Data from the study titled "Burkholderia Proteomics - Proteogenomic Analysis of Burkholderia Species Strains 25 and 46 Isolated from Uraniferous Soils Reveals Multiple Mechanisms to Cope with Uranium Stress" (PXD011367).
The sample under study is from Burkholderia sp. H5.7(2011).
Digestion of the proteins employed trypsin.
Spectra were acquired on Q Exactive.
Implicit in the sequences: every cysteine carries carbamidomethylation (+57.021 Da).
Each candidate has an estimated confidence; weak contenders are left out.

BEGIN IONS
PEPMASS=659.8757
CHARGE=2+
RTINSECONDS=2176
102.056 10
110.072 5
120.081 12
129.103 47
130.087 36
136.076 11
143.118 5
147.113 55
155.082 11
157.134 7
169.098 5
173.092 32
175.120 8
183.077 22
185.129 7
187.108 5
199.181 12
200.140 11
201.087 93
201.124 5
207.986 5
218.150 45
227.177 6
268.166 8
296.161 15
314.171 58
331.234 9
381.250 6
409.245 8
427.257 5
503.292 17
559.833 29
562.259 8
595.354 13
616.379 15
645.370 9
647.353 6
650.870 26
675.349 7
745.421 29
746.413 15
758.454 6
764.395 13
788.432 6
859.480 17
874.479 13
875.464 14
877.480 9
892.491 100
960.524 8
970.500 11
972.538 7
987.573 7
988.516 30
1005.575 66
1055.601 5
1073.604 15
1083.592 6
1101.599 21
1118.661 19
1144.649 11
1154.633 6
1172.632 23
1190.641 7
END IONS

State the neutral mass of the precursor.
Evaluating 2 × (m/z − 1.00728) gives 1317.737 Da.

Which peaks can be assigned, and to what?
| m/z | ion |
|---|---|
| 892.491 | y7 |
| 201.087 | b2 |
| 1005.575 | y8 |
| 314.171 | b3 |
| 147.113 | y1 |
| 129.103 | y1-H2O |
| 218.150 | y2 |
| 130.087 | y1-NH3 |
| 173.092 | a2 |
| 988.516 | b8 |
| 559.833 | y9²⁺ |
| 745.421 | y6 |
| 650.870 | parent-H2O²⁺ |
| 1172.632 | b10 |
| 183.077 | b2-H2O |
| 1101.599 | b9 |
| 1118.661 | y9 |
| 503.292 | y8²⁺ |
| 296.161 | b3-H2O |
| 616.379 | y5 |
| 1073.604 | a9 |
| 875.464 | y7-NH3 |
| 595.354 | y10²⁺ |
| 874.479 | y7-H2O |
| 199.181 | int. LL-CO |
| 120.081 | immonium F |
| 200.140 | y2-H2O |
| 970.500 | b8-H2O |
| 102.056 | a1 |
| 331.234 | y3 |
| 562.259 | int. FERE |
| 409.245 | b4-H2O |
| 185.129 | int. AL |
| 987.573 | y8-H2O |
| 157.134 | int. AL-CO |
| 1083.592 | b9-H2O |
| 1154.633 | b10-H2O |
| 227.177 | int. LL |
| 427.257 | b4 |
| 201.124 | y2-NH3 |

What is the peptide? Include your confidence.
EALLFEREIAK
Certainty: almost certain
Not ruled out: none

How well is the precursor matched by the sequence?
Referenced to the computed m/z of 659.8719, the error is +5.8 ppm.

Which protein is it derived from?
Small ribosomal subunit protein uS2 (rpsB, A0AAQ0FDK3, Burkholderia cepacia), residues 132 to 142; number of other genes with the same peptide: 1.

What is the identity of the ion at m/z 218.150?
At m/z 218.150 the ion is y2, which denotes the last 2 residues (AK), charge 1+.

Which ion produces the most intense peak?
That's y7 at m/z 892.491, in other words the last 7 residues (FEREIAK), charge 1+.